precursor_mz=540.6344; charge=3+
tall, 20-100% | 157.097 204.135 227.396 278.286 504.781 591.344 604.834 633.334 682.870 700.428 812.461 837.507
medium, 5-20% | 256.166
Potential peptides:
1) VGVVGNEQHGLVNLGK (0.90)
Formula: C70H118N22O22; Mass error: +1.4 ppm; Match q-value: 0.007; Protein: Large ribosomal subunit protein uL2 (rplB, Q04MN3); Position in protein: 192-207; Organism: Streptococcus pneumoniae; Observed mass: 1618.881 Da; Specificity: one end was not made by the enzyme
What each peak is: 157.097 (b2), 204.135 (y2), 256.166 (b3), 604.834 (y11 2+), 633.334 (y12 2+), 682.870 (y13 2+), 700.428 (y7), 837.507 (y8)

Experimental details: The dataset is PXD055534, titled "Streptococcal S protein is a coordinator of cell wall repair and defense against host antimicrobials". The sample originates from Streptococcus pneumoniae D39. The sample: strain: D39; material: cell lysate; medium: C+Y medium; time: exponential phase (OD600 0.2); extract: GFP-Trap pull-down. The enzyme used for digestion was trypsin. The instrument was Orbitrap Exploris 480.